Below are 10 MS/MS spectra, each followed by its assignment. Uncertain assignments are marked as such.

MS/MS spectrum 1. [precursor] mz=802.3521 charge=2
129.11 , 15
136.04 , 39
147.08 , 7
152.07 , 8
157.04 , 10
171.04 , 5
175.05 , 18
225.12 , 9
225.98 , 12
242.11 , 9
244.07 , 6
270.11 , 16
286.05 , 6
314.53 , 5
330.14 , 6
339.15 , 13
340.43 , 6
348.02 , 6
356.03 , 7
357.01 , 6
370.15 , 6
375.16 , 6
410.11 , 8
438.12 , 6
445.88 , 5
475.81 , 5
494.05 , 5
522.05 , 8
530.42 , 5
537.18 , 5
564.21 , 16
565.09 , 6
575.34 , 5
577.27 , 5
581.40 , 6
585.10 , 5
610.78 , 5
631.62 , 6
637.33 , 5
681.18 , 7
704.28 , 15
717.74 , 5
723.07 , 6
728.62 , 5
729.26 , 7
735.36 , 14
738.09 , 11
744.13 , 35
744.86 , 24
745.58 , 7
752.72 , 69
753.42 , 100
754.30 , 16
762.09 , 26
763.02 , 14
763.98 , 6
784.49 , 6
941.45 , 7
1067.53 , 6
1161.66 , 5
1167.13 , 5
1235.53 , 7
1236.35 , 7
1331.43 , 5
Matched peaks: -
Possible identities: not identified

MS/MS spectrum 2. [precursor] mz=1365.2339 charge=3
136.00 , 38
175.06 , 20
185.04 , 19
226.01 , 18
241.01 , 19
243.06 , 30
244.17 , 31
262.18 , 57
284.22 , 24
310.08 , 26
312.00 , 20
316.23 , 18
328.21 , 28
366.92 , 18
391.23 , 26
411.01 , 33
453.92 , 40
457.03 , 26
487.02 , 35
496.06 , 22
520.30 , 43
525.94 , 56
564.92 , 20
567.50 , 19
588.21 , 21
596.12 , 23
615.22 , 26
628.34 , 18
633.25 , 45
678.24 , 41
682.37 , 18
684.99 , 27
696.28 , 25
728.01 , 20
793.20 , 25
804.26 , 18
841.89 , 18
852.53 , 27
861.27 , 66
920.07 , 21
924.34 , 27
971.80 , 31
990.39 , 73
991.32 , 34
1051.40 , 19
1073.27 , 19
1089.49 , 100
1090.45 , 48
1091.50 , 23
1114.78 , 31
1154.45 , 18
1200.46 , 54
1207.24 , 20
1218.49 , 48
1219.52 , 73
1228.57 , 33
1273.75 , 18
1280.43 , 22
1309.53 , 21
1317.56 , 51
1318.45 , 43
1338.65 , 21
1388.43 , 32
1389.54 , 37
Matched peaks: -
Possible identities: no confident match

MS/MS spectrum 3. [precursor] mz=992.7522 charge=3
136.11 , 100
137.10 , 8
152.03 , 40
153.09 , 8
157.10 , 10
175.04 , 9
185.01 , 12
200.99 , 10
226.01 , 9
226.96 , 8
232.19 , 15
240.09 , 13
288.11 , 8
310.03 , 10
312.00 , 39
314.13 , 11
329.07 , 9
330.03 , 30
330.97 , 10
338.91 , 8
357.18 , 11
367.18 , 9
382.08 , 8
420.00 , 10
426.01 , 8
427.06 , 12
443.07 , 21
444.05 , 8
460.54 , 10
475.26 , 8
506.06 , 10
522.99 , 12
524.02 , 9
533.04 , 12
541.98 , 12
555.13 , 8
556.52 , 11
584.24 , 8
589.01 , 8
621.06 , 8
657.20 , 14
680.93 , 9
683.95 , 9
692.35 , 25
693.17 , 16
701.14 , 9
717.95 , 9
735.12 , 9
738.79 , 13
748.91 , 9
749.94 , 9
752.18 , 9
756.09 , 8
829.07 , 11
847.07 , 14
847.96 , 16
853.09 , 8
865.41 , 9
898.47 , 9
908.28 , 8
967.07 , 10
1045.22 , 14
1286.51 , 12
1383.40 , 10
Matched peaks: {"y1": 175.04, "y2": 232.19, "b2": 185.01, "b3": 314.13, "b6++": 312.00, "b4-H2O": 367.18, "b15-H3PO4++": 738.79, "a4": 357.18, "a2 or y1-H2O": 157.10}
Possible identities:
1) ALEAAS(ph)LSQQTPSLPGSDS(ph)EEEEEVGR (prob. 0.35)
2) ALEAASLSQQT(ph)PSLPGSDS(ph)EEEEEVGR (prob. 0.20)
3) ALEAASLS(ph)QQTPSLPGSDS(ph)EEEEEVGR (prob. 0.20)
4) something else (prob. 0.25)
The site of the modification is ambiguous.

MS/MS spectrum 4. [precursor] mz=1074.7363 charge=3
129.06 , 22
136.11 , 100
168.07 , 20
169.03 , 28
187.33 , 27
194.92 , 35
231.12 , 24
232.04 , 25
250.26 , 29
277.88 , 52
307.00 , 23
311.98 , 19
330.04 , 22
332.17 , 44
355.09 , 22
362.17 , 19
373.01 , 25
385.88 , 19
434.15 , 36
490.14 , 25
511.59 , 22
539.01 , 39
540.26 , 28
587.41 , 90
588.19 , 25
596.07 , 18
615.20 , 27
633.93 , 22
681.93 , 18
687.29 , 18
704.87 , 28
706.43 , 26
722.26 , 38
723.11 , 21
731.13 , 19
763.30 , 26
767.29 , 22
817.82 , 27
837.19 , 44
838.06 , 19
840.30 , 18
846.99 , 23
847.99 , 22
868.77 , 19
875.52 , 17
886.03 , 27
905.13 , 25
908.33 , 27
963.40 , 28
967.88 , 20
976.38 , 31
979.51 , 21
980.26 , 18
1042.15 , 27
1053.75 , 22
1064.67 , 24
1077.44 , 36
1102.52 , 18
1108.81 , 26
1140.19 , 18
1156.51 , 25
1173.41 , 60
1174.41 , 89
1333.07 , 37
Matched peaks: -
Possible identities: unidentified

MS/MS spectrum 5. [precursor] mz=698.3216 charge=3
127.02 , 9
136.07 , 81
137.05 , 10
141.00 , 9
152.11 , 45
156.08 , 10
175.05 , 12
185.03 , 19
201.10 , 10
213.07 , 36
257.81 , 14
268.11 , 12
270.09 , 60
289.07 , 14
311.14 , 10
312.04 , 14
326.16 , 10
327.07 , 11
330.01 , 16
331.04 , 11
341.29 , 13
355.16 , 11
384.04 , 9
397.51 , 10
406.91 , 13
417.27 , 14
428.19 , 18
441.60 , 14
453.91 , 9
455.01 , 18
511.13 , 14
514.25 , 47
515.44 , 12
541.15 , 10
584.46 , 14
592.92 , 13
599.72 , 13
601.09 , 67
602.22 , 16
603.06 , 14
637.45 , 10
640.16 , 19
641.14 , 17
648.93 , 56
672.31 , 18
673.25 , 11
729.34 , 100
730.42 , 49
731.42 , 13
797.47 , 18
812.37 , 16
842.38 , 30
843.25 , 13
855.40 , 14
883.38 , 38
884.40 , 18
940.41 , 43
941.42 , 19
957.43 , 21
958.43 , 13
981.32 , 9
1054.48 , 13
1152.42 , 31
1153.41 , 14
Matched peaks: -
Possible identities: no peptide assigned

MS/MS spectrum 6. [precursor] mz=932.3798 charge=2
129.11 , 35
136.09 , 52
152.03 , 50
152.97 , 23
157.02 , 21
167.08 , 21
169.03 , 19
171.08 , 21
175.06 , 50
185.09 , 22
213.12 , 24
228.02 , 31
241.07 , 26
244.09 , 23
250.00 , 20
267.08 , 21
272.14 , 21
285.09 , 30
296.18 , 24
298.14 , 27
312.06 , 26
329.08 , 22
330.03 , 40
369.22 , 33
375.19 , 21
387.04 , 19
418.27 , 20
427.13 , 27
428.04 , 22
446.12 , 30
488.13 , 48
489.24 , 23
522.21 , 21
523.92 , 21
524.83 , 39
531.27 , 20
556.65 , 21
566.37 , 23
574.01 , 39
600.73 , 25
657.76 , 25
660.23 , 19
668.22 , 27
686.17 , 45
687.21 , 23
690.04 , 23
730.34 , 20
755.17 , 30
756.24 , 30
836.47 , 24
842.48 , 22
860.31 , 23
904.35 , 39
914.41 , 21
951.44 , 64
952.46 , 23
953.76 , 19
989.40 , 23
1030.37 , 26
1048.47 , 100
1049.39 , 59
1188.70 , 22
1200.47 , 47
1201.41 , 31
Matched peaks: -
Possible identities: no confident match

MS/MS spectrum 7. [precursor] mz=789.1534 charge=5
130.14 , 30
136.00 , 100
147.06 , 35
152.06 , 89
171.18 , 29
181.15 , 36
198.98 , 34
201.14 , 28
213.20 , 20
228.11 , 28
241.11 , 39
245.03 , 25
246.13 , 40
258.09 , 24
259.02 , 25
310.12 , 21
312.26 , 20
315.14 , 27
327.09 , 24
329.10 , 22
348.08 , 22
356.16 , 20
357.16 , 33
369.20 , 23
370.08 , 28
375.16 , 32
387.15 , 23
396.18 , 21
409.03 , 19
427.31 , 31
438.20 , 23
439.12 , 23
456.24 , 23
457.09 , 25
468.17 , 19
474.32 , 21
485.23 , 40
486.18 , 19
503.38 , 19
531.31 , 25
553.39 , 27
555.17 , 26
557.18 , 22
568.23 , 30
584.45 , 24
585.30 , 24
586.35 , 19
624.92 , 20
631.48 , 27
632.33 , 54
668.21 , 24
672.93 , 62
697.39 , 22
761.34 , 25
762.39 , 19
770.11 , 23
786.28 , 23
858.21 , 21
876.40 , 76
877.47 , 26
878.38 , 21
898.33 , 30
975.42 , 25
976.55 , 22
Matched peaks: -
Possible identities: none found

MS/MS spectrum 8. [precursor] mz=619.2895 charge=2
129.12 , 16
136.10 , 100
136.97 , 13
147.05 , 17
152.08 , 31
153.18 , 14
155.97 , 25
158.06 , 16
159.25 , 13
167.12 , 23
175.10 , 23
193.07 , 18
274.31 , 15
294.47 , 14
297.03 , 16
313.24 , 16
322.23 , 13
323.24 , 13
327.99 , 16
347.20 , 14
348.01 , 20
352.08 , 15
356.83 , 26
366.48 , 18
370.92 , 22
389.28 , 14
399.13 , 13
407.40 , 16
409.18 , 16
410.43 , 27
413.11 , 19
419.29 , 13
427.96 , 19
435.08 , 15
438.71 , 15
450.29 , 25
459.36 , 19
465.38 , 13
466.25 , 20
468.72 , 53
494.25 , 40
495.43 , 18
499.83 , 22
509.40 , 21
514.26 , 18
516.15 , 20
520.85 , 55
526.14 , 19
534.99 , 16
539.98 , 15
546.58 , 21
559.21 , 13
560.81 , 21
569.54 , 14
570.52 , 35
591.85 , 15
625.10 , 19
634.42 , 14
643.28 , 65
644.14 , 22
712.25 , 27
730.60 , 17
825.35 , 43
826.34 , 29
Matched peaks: {"y1": 175.10, "y2": 322.23, "y3": 459.36, "y5": 643.28, "y6-H3PO4": 712.25, "y7-H3PO4": 825.35, "y9-H3PO4++": 520.85, "b3-H2O": 297.03, "p-H3PO4++": 570.52, "y5 isotope": 644.14, "y7-H3PO4 isotope": 826.34}
Possible identities:
1) VSQLS(ph)PSHFR (prob. 0.98)
Calculated monoisotopic mass: 1236.5652 Da; Intensity explained: 24%; Species: Mus musculus; Residues the ladder does not order: V1-S5, P6-S7

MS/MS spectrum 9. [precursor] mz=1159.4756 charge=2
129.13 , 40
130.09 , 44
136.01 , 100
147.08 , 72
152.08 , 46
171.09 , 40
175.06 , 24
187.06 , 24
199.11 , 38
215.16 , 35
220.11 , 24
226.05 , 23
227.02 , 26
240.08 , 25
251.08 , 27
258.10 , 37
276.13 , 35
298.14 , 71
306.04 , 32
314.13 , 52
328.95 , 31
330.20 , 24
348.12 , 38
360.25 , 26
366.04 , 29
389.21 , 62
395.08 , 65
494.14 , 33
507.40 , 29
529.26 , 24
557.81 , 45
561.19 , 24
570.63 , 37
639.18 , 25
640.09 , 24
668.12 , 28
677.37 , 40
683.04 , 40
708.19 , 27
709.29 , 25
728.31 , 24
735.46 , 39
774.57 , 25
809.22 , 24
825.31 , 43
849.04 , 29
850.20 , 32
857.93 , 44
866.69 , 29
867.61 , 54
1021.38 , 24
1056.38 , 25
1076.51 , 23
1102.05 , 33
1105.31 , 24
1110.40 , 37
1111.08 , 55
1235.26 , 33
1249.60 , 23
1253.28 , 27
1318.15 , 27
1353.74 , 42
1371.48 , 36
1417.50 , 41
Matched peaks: {"y1": 147.08, "y2": 276.13, "y3": 389.21, "b6": 639.18, "b13++": 735.46, "y1-H2O": 129.13, "y9-NH3": 1076.51, "b2-H3PO4": 199.11, "b3-H3PO4": 298.14, "b13-H3PO4": 1371.48, "b15-H3PO4++": 809.22, "p-H3PO4++": 1110.40}
Possible identities:
1) ES(ph)VVSGDDRAEEDMDDVLEK (prob. 0.65)
2) ESVVS(ph)GDDRAEEDMDDVLEK (prob. 0.35)
The site of the modification is ambiguous.
Species: Mus musculus

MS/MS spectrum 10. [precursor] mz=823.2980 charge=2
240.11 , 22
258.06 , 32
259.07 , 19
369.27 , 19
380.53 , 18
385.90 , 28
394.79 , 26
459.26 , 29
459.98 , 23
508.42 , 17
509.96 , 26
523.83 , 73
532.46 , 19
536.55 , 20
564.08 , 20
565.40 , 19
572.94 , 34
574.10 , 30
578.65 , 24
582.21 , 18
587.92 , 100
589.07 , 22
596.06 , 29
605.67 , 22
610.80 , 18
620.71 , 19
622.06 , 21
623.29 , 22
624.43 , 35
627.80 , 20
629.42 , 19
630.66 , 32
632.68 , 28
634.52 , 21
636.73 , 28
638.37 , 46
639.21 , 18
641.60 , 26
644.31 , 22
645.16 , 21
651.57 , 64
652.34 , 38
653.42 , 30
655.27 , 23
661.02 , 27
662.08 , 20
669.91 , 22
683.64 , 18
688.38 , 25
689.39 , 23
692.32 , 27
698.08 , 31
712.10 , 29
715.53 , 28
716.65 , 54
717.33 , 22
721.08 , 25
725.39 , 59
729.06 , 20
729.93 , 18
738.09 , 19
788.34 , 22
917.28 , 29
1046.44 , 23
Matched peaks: {"b6-H3PO4": 582.21, "b10-H3PO4++": 572.94}
Possible identities:
1) SRT(ph)PSAS(ph)HEEQQE (prob. 0.50)
2) S(ph)RTPSAS(ph)HEEQQE (prob. 0.20)
3) SRTPS(ph)AS(ph)HEEQQE (prob. 0.20)
The site of the modification is ambiguous.
Species: Mus musculus

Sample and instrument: In terms of species, the sample is from Mus musculus. Source instrument: Orbitrap Fusion Lumos. Fragment masses are of low resolution, good to about 0.5 m/z.